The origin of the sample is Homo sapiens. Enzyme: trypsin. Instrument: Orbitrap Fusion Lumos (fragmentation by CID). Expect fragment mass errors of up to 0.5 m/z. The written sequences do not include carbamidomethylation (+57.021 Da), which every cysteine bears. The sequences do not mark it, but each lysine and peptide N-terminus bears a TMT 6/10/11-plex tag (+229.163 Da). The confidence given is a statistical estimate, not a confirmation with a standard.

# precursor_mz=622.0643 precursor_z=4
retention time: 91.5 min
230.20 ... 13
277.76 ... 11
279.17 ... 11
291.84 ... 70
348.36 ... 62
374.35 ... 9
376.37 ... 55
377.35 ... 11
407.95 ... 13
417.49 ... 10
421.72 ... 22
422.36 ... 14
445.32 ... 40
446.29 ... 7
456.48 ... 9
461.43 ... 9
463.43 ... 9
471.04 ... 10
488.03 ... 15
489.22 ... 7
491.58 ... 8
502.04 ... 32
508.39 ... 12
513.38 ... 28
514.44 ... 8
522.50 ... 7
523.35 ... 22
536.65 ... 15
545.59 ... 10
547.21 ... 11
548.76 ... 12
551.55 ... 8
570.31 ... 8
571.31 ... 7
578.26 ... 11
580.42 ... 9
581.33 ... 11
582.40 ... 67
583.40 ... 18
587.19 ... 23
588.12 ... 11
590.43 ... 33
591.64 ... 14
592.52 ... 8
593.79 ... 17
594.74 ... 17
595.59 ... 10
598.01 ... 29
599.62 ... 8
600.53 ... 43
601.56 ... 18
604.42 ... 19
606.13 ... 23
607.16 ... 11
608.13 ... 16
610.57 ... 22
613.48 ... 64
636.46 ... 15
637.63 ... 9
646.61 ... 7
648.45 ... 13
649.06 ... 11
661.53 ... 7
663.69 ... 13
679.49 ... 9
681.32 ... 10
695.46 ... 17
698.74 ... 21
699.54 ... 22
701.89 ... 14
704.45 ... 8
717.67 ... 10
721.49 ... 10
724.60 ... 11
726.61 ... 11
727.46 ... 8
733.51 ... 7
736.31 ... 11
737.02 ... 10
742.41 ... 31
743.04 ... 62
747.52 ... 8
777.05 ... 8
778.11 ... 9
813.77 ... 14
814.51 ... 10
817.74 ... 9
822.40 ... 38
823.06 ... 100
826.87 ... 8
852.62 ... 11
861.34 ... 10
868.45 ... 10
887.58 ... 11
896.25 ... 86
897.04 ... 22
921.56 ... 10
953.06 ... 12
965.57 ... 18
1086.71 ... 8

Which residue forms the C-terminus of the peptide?
Lysine, written K.

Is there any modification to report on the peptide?
No, none.

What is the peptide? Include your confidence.
GSAHLFCSTTCLSSFSHK (prob. 99%)

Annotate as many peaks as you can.
376.37,y1
513.38,y2
600.53,y3
747.52,y4
921.56,y6
648.45,y9(2+)
742.41,y11(2+)
822.40,y12(2+)
896.25,y13(2+)
445.32,b3
582.40,b4
291.84,b4(2+)
695.46,b5
348.36,b5(2+)
502.04,b7(2+)
646.61,b10(2+)
726.61,b11(2+)
733.51,y11-18(2+)
374.35,b2 or y4(2+)
598.01,y8(2+) or y13(3+)
377.35,y1 13C
446.29,b3 13C
514.44,y2 13C
601.56,y3 13C

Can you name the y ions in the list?
y1, y2, y3, y4, y6, y9, y11, y12 and y13.

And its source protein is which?
Zinc finger MYM-type protein 2 (ZMYM2, Q9UBW7), residues 349 to 366; the same sequence is also encoded elsewhere (other genes: 1).

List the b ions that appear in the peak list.
b3, b4, b5, b7, b10 and b11.